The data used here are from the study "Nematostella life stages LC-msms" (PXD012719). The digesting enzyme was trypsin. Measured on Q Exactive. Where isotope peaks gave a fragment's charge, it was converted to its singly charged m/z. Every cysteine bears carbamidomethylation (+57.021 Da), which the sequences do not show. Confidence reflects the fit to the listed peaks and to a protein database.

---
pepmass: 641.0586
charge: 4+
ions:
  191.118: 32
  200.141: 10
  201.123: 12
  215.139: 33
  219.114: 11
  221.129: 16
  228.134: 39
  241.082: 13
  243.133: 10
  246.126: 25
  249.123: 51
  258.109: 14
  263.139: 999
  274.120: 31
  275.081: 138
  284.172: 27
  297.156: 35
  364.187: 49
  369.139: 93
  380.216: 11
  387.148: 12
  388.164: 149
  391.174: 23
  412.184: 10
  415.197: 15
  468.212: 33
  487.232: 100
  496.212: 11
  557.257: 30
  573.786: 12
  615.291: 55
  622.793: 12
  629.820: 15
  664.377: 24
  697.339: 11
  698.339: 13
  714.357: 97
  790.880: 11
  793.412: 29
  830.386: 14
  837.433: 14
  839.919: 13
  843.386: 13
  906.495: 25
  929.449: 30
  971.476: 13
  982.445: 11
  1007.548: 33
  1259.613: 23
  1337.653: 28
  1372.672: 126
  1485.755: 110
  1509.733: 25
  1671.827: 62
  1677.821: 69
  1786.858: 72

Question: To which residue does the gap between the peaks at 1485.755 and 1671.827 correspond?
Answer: The match is tryptophan (W): gap 186.072, residue mass 186.079.

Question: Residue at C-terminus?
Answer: Residue: lysine (K).

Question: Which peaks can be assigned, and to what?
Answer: 284.172: y2 | 843.386: y7 | 971.476: y8 | 629.820: y11(2+) | 1372.672: y12 | 1485.755: y13 | 1671.827: y14 | 1786.858: y15 | 929.449: y16(2+) | 387.148: b3 | 557.257: b5 | 241.082: b2-H2O | 369.139: b3-H2O | 468.212: b4-H2O | 415.197: int DWI

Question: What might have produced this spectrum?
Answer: EEQVAFADWINSSLKEDESVHK
Chance of being right: 99%

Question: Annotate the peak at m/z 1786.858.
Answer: m/z 1786.858 is labelled y15, which refers to the last 15 residues (DWINSSLKEDESVHK), charge 1+.

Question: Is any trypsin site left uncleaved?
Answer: Cleavage was missed after K15, for a total of 1.

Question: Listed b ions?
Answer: b3 and b5.